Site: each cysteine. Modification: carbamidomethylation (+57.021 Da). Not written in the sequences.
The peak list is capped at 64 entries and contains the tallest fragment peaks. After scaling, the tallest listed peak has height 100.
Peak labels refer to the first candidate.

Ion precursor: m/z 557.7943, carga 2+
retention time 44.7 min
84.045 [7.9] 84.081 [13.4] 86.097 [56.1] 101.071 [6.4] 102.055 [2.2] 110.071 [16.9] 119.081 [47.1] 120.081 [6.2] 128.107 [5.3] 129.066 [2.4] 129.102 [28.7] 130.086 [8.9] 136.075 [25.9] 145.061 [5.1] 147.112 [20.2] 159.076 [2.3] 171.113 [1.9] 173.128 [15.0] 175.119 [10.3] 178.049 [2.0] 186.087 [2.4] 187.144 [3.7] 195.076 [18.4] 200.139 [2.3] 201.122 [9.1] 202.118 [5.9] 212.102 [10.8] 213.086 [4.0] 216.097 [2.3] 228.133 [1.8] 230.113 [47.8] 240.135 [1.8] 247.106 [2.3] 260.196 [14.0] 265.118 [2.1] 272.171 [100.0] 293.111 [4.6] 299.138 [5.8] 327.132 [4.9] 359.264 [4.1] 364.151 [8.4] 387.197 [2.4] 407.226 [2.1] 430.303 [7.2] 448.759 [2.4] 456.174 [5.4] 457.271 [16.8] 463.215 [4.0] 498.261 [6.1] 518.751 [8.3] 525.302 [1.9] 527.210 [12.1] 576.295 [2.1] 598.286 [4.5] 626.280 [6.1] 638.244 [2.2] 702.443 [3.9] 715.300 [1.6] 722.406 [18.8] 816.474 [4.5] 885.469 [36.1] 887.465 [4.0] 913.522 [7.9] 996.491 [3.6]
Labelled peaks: 84.045 Imm-E-H2O; 84.081 Imm-K-NH3; 86.097 Imm-L/I; 101.071 Imm-Q; 102.055 Imm-E; 129.102 y1-H2O; 130.086 y1-NH3; 136.075 Imm-Y; 147.112 y1; 202.118 a2; 212.102 b2-H2O; 213.086 b2-NH3; 230.113 b2; 260.196 y2; 359.264 y3; 364.151 YEA internal; 430.303 y4; 456.174 YYE internal; 463.215 YEAV internal; 498.261 y8-H2O^2; 527.210 YYEA internal; 722.406 y6; 885.469 y7
Peptide call: TQYYEAVIK (confident)
Mods: none | Chemical formula: C52H79N11O16 | Precursor mass error: +3.1 ppm | Intensity explained: 50% | Bonds covered: 6 of 8 | Precursor neutral mass: 1113.574 Da | Order not fixed by the main ion series: T1-Q2, Y4-E5

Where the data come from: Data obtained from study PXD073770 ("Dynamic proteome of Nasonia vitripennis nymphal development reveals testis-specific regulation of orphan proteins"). Derived from Nasonia vitripennis. Proteolysis: trypsin. Analysis was carried out on Q Exactive HF.